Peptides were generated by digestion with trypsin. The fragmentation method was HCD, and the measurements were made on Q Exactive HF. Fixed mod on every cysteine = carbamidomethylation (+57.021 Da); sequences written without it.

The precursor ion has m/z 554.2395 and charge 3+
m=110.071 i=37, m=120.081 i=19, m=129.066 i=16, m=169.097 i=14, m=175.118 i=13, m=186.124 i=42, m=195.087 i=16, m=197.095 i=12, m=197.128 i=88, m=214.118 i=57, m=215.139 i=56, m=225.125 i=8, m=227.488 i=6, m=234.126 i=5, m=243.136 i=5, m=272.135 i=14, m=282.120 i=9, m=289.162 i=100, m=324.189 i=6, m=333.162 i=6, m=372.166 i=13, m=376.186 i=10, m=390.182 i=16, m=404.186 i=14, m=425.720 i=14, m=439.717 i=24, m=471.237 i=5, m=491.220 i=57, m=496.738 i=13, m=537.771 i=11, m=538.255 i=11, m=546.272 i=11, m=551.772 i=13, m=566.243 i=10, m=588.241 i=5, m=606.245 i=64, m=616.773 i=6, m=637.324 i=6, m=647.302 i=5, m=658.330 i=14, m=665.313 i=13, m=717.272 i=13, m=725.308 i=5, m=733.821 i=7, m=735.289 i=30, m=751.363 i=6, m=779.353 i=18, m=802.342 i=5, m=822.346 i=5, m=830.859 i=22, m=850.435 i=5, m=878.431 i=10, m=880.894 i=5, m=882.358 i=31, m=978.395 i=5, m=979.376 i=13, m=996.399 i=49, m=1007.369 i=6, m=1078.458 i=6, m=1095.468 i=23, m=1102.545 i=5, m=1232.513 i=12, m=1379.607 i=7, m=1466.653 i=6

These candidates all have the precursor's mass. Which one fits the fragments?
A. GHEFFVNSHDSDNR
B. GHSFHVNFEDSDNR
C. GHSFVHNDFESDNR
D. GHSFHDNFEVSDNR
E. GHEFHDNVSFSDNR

B, namely GHSFHVNFEDSDNR. For the b and y ions, the match counts are 9 for A, 21 for B, 18 for C, 14 for D and 9 for E.

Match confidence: high
Ion assignments: 175.118 = y1, 289.162 = y2, 404.186 = y3, 491.220 = y4, 606.245 = y5, 735.289 = y6, 882.358 = y7, 996.399 = y8, 1095.468 = y9, 1232.513 = y10, 616.773 = y10^2+, 1379.607 = y11, 733.821 = y12^2+, 802.342 = y13^2+, 195.087 = b2, 282.120 = b3, 566.243 = b5, 665.313 = b6, 333.162 = b6^2+, 779.353 = b7, 390.182 = b7^2+, 272.135 = y2-NH3, 588.241 = y5-H2O, 717.272 = y6-H2O, 978.395 = y8-H2O, 979.376 = y8-NH3, 1078.458 = y9-NH3, 725.308 = y12-NH3^2+, 647.302 = b6-H2O, 538.255 = a5, 751.363 = a7, 830.859 = parent^2+, 186.124 = int VN-CO, 214.118 = int VN, 372.166 = int HSF, 471.237 = int SFHV, 110.071 = imm. H, 120.081 = imm. F